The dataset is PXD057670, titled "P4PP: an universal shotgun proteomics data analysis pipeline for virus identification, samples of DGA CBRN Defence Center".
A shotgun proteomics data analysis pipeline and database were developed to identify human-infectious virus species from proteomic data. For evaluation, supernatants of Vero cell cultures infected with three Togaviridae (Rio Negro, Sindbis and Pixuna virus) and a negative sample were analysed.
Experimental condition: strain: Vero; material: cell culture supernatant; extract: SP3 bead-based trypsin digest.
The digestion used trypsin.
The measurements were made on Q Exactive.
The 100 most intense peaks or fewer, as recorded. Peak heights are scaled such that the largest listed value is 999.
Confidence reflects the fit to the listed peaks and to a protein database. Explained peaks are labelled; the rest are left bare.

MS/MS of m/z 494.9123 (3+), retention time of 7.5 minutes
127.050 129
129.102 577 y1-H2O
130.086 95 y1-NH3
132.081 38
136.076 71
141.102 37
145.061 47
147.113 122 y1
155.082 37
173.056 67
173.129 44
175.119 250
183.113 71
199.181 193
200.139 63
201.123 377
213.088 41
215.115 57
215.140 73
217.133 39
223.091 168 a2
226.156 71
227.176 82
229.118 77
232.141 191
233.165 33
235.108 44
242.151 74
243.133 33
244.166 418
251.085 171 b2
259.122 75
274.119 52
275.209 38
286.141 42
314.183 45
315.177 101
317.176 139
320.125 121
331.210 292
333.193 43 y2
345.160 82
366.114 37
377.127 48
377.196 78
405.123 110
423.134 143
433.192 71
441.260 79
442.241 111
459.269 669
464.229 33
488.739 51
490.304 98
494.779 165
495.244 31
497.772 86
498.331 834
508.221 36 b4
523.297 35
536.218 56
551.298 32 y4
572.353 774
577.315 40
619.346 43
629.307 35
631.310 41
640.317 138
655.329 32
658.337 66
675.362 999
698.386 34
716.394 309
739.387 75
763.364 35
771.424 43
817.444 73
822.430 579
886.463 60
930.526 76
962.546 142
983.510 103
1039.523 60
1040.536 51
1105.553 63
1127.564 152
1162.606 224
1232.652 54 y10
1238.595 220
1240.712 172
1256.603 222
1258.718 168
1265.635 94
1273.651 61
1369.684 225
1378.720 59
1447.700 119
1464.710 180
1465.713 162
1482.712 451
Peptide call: CFKEHSSLAFWK, 90%
Modifications: none; Bonds covered: 5 of 11; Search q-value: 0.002; Measured neutral mass: 1481.715 Da; Residues whose order the peaks leave open: C1-F2, K3-E4, H5-L8, A9-F10